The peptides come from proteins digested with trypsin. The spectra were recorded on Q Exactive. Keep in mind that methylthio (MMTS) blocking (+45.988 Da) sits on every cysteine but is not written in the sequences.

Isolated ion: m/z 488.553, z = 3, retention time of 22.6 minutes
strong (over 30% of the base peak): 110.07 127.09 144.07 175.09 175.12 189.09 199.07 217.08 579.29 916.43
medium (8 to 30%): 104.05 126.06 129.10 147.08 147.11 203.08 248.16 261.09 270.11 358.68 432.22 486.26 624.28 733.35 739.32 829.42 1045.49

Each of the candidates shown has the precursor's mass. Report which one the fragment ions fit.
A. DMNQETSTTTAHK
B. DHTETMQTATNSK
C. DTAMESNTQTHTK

C. Matched ions (b and y): 1 for A, 1 for B and 8 for C.

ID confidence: 99%
Assigned peaks: M immonium = 104.05, H immonium = 110.07, y1-H2O = 129.10, y1 = 147.11, internal AM-CO = 175.09, a2 = 189.09, b2-H2O = 199.07, internal AM = 203.08, b2 = 217.08, y2 = 248.16, internal ME = 261.09, b3-H2O = 270.11, y4 = 486.26, y11 2+ = 624.28, y7 = 829.42, y8 = 916.43, y9 = 1045.49